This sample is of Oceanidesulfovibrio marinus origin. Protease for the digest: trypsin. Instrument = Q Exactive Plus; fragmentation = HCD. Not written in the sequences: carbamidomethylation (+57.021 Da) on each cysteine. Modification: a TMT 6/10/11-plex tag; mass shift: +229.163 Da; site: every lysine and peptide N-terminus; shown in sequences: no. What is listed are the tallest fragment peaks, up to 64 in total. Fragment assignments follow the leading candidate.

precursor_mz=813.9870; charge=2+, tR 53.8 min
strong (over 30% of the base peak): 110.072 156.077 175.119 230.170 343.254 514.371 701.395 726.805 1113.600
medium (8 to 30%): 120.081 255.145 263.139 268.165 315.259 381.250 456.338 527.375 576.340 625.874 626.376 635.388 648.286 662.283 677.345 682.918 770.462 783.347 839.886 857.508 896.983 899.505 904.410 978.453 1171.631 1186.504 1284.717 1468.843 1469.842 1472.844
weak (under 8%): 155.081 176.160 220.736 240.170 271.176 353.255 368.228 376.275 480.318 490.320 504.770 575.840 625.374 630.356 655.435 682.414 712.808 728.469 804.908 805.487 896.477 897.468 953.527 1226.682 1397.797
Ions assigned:
175.12 y1 +R
514.37 y4 +ILL
728.47 y6 +VD
857.51 y7 +E
1171.63 y10 +AQD
1284.72 y11 +L
343.25 b1 +I
456.34 b2 +L
527.38 b3 +A
655.44 b4 +Q
770.46 b5 +D
899.51 b6 +E
1113.60 b8 +VD
1226.68 b9 +I
271.18 y2-NH3
315.26 a1
230.17 whole tag
Candidate sequences:
1. ILAQDEVDILLR (confidence 99%)
Elemental formula: C70[13C]4H128N17[15N]O22 | Monoisotopic mass: 1625.9555 Da | Mass error: +2.4 ppm | Matched intensity: 36% | Cleavages seen: 9 of 11 | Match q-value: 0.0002 | Protein match: Flagellar motor switch protein FliM (fliM, A0A6P1ZF05) | Species: Oceanidesulfovibrio marinus | Precursor neutral mass: 1625.959 Da